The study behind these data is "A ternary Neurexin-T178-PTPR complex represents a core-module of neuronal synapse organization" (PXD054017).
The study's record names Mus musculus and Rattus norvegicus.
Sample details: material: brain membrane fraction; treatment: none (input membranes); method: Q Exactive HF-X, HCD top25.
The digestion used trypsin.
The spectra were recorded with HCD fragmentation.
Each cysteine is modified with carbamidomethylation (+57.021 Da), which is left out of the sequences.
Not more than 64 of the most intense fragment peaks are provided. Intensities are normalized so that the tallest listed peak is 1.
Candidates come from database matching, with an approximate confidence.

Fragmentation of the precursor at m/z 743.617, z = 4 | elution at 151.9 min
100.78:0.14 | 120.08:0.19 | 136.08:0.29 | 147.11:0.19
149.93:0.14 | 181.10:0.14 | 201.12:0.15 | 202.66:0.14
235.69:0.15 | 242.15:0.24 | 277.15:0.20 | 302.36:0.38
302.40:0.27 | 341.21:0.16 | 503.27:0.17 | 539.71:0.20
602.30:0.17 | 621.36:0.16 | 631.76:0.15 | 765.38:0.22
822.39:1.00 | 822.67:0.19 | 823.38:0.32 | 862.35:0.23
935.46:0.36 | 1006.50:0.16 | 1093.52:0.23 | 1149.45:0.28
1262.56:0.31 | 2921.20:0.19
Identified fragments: 822.39 (y_8), 935.46 (y_9), 823.38 (y_8 M+1), 1262.56 (b_11), 136.08 (Imm-Y), 1149.45 (b_10), 242.15 (internal-IQ), 1093.52 (y_11), 862.35 (b_7), 765.38 (y_7), 277.15 (internal-LY), 539.71 (b_9++), 147.11 (y_1), 602.30 (y_12-H2O++), 341.21 (internal-VIQ), 1006.50 (y_10), 631.76 (b_11++)
ID: MRECDGLTDALLYVIQSALGSSEIDSK
Confidence in the match: 90%
PTMs: only the fixed ones; Calculated monoisotopic mass: 2970.4314 Da; Order not fixed by the main ion series: M1-L7, T8-D9, L12-Q16, S21-S26